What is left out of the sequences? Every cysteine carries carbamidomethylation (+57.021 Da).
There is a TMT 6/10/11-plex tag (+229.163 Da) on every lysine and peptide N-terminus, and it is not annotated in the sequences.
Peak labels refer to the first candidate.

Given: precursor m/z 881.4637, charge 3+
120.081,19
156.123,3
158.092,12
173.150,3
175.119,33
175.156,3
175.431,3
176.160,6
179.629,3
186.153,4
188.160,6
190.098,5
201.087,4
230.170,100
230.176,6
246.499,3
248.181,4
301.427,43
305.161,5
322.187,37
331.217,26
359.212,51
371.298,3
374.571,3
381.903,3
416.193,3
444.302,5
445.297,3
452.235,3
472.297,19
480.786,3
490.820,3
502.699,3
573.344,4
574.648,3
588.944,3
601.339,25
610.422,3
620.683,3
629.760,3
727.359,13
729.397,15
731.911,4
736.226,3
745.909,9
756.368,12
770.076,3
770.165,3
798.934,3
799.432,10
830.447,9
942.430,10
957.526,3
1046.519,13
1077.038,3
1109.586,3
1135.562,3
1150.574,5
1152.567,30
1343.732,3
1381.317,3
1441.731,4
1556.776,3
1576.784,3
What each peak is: imm(F) (120.081), y1-NH3 (158.092), y1 (175.119), AE internal (201.087), cleaved tag (230.170), y2-NH3 (305.161), y2 (322.187), a1 (331.217), b1 (359.212), a2 (444.302), SK internal (445.297), b2 (472.297), a3 (573.344), b3 (601.339), b4 (729.397), b9 2+ (745.909), y6 (756.368), y12 2+ (798.934), b5 (830.447), y8 (942.430), b7 (1046.519), y17-H2O 2+ (1077.038), y10 (1152.567)
Likeliest peptide: ELEQTTDSKPLGESFAEFR 0.99
Chemical formula: C111[13C]8H186N26[15N]2O39 | Calculated monoisotopic mass: 2641.3641 Da | Mass error: +2.0 ppm | Bond coverage: 11 of 18 | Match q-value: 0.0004 | Protein: Synergin gamma (Synrg, Q5SV85) | Position in protein: 540-558 | Species: Mus musculus | Residues the ladder does not order: T6-D7, S8-K9, P10-L11, G12-E13, S14-E17

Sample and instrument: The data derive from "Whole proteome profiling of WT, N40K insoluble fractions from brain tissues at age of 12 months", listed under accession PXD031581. Species sampled: Mus musculus. Digestion of the proteins employed trypsin. Spectra were acquired by HCD fragmentation; the instrument was Q Exactive HF.